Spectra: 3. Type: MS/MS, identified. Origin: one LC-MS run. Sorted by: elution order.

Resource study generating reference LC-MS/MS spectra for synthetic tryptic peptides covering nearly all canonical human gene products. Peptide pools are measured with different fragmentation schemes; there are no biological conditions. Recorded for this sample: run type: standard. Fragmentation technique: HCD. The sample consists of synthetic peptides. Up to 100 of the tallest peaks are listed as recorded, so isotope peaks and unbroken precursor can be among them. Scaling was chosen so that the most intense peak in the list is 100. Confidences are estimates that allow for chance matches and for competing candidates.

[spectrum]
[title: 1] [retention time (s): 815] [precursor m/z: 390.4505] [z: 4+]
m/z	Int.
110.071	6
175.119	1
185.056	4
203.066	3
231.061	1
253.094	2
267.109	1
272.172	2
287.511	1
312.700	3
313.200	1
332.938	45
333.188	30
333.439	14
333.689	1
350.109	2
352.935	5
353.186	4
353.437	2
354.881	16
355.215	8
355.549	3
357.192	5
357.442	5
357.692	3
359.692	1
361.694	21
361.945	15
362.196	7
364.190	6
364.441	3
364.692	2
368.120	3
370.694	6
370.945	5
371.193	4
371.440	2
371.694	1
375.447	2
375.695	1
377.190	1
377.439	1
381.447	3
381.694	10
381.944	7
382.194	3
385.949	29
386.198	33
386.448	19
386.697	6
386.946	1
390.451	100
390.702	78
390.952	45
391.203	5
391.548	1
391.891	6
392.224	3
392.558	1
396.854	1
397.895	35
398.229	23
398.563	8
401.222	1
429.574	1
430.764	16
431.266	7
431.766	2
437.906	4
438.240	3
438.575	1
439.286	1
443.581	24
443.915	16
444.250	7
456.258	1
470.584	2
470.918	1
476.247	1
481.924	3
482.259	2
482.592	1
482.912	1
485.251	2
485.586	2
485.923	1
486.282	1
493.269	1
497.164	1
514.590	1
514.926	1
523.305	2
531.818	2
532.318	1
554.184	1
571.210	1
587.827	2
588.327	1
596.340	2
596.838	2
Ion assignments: {"390.451": "p^4", "390.702": "p^4 iso1", "332.938": "y11^4", "390.952": "p^4 iso2", "397.895": "y10^3", "386.198": "p-NH3^4", "333.188": "y11^4 iso1", "385.949": "p-H2O^4", "443.581": "y11^3", "398.229": "y10^3 iso1", "361.694": "y12^4", "386.448": "p-NH3^4 iso1", "443.915": "y11^3 iso1", "430.764": "y7-NH3^2", "354.881": "y9^3", "361.945": "y12^4 iso1", "333.439": "y11^4 iso2", "398.563": "y10^3 iso2", "355.215": "y9^3 iso1", "362.196": "y12^4 iso2", "444.250": "y11^3 iso2", "431.266": "y7-NH3^2 iso1", "386.697": "p-NH3^4 iso2", "110.071": "H immonium", "391.203": "p^4 iso3", "368.120": "b3", "355.549": "y9^3 iso2", "312.700": "y5^2", "203.066": "a2", "481.924": "y12^3", "531.818": "y9^2", "596.340": "y10^2", "350.109": "b3-H2O", "482.259": "y12^3 iso1", "272.172": "y2", "431.766": "y7-NH3^2 iso2", "587.827": "y10-NH3^2", "523.305": "y9-NH3^2", "596.838": "y10^2 iso1", "253.094": "internal DH", "231.061": "b2", "532.318": "y9^2 iso1", "333.689": "y11^4 iso3", "497.164": "b4", "482.592": "y12^3 iso2", "175.119": "y1", "396.854": "b10^3", "313.200": "y5^2 iso1", "554.184": "b5", "588.327": "y10-NH3^2 iso1", "267.109": "internal HE", "386.946": "p-NH3^4 iso3"}
Candidate: DDHEGQPRPRVPR, probability 0.99
PTMs: none
Calculated monoisotopic mass: 1557.7760 Da

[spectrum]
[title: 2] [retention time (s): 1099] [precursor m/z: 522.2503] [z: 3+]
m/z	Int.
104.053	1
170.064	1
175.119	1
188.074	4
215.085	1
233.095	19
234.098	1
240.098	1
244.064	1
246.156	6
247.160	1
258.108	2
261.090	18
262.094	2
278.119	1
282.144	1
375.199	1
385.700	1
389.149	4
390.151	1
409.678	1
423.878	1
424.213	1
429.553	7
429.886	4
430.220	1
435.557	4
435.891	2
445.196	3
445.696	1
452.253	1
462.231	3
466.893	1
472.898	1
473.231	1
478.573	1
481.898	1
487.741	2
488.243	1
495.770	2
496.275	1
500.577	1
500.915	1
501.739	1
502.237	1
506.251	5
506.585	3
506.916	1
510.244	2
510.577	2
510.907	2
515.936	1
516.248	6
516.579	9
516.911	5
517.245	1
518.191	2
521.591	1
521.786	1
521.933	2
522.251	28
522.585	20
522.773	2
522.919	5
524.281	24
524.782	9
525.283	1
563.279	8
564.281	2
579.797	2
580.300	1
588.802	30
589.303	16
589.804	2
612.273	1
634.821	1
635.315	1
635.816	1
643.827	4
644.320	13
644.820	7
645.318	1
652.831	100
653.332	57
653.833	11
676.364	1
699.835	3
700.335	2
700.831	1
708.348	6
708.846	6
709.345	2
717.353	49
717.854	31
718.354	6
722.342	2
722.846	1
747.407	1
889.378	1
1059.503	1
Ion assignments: {"652.831": "y12^2", "653.332": "y12^2 iso1", "717.353": "y13^2", "717.854": "y13^2 iso1", "588.802": "y11^2", "522.251": "p^3", "524.281": "y10^2", "522.585": "p^3 iso1", "233.095": "a2", "261.090": "b2", "589.303": "y11^2 iso1", "644.320": "y12-NH3^2", "653.833": "y12^2 iso2", "524.782": "y10^2 iso1", "516.579": "p-NH3^3", "563.279": "y5", "644.820": "y12-NH3^2 iso1", "718.354": "y13^2 iso2", "708.846": "y13-NH3^2", "246.156": "y2", "516.248": "p-H2O^3", "708.348": "y13-H2O^2", "516.911": "p-NH3^3 iso1", "522.919": "p^3 iso2", "389.149": "b3", "643.827": "y12-H2O^2", "435.557": "y12^3", "462.231": "y4", "445.196": "b8^2", "589.804": "y11^2 iso2", "709.345": "y13-NH3^2 iso1", "435.891": "y12^3 iso1", "495.770": "y9^2", "258.108": "internal EQ", "262.094": "b2 iso1", "564.281": "y5 iso1", "579.797": "y11-H2O^2", "518.191": "b4", "525.283": "y10^2 iso2", "234.098": "a2 iso1", "645.318": "y12-NH3^2 iso2", "240.098": "internal EQ-H2O", "501.739": "b9^2", "517.245": "p-NH3^3 iso2", "282.144": "y5^2", "676.364": "y6", "580.300": "y11-H2O^2 iso1", "445.696": "b8^2 iso1", "452.253": "y8^2", "409.678": "b7^2", "175.119": "y1", "889.378": "b8", "747.407": "y7", "375.199": "y3", "496.275": "y9^2 iso1", "502.237": "b9^2 iso1", "478.573": "y13^3", "390.151": "b3 iso1", "247.160": "y2 iso1", "104.053": "M immonium"}
Candidate: MEQEGSRALTSEAR, probability 0.99
PTMs: none
Calculated monoisotopic mass: 1563.7311 Da

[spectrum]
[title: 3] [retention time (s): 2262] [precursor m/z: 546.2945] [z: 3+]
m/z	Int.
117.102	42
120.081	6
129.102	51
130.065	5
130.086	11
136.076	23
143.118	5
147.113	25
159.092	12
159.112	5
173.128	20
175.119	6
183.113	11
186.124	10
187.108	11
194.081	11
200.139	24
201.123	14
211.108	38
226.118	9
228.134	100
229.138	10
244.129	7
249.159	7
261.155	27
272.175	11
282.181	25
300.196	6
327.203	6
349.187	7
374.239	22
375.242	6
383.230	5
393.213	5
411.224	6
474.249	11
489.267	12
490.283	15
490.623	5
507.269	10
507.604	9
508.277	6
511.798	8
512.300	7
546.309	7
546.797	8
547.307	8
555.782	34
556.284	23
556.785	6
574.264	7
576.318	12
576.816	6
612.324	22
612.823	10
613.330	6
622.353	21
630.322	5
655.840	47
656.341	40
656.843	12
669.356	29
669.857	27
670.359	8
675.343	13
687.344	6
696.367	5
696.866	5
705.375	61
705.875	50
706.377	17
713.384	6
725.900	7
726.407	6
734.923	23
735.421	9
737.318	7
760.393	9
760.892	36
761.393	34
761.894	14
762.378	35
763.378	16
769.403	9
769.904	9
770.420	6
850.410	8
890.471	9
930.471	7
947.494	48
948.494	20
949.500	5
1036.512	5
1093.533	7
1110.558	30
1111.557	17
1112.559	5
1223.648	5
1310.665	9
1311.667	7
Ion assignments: {"228.134": "b2", "705.375": "y12^2", "129.102": "y1-H2O", "705.875": "y12^2 iso1", "947.494": "y8", "655.840": "y11^2", "656.341": "y11^2 iso1", "211.108": "b2-NH3", "760.892": "y13-NH3^2", "762.378": "y6", "555.782": "y9^2", "761.393": "y13-NH3^2 iso1", "1110.558": "y9", "261.155": "y2", "147.113": "y1", "200.139": "a2", "556.284": "y9^2 iso1", "136.076": "Y immonium", "374.239": "y3", "612.324": "y10^2", "948.494": "y8 iso1", "173.128": "internal SL-CO", "706.377": "y12^2 iso2", "1111.557": "y9 iso1", "763.378": "y6 iso1", "761.894": "y13-NH3^2 iso2", "201.123": "internal SL", "675.343": "y5", "489.267": "y4", "656.843": "y11^2 iso2", "159.092": "W immonium", "474.249": "y8^2", "130.086": "y1-NH3", "187.108": "internal VS", "183.113": "internal SL-H2O", "612.823": "y10^2 iso1", "229.138": "b2 iso1", "186.124": "internal GK", "769.904": "y13^2 iso1", "760.393": "y13-H2O^2", "769.403": "y13^2", "1310.665": "y11", "890.471": "y7", "244.129": "y2-NH3", "349.187": "internal YGK", "1311.667": "y11 iso1", "1093.533": "y9-NH3", "930.471": "y8-NH3", "556.785": "y9^2 iso2", "327.203": "b3", "613.330": "y10^2 iso2", "375.242": "y3 iso1", "1223.648": "y10", "1112.559": "y9 iso2", "696.866": "y12-NH3^2", "159.112": "internal VS-CO", "696.367": "y12-H2O^2", "949.500": "y8 iso2"}
Candidate: VQVSLYGKSWDLNK, probability 0.99
PTMs: none
Calculated monoisotopic mass: 1635.8621 Da